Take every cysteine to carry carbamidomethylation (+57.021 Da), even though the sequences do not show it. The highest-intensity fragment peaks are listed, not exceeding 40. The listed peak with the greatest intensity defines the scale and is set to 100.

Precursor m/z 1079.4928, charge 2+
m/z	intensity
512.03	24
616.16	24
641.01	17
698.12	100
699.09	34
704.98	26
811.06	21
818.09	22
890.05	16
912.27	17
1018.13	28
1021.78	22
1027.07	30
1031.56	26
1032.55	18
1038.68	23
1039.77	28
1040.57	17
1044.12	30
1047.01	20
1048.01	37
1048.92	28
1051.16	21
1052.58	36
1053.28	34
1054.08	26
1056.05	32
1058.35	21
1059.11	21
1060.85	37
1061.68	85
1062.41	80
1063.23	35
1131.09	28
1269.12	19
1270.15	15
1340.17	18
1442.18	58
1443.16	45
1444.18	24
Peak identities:
m/z 512.03: y4
m/z 641.01: y5 +E
m/z 698.12: y6 +G
m/z 811.06: y7 +L
m/z 912.27: y8 +T
m/z 1027.07: y9 +D
m/z 1269.12: y11 +EL
m/z 1340.17: y12 +A
m/z 704.98: b6
m/z 818.09: b7 +I
m/z 1018.13: b9 +AE
m/z 1131.09: b10 +L
m/z 616.16: b5-H2O
m/z 699.09: y6 M+1
m/z 1270.15: y11 M+1
Peptide: [Formyl]-EAFEEAIAELDTLGEDSYK
Match confidence: high
Formula: C94H140N20O38
Calculated mass: 2156.9637 Da
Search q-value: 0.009
Observed mass: 2156.971 Da
Stretches of unproven order: E1-A6, D16-K19

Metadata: Untargeted LC-MS runs of samples labelled Opuntia (prickly pear cactus), in two groups coded E and EndoR that were acquired on different occasions. Protein cleavage by trypsin. The fragments were produced by CID. Expect fragment mass errors of up to 0.5 m/z.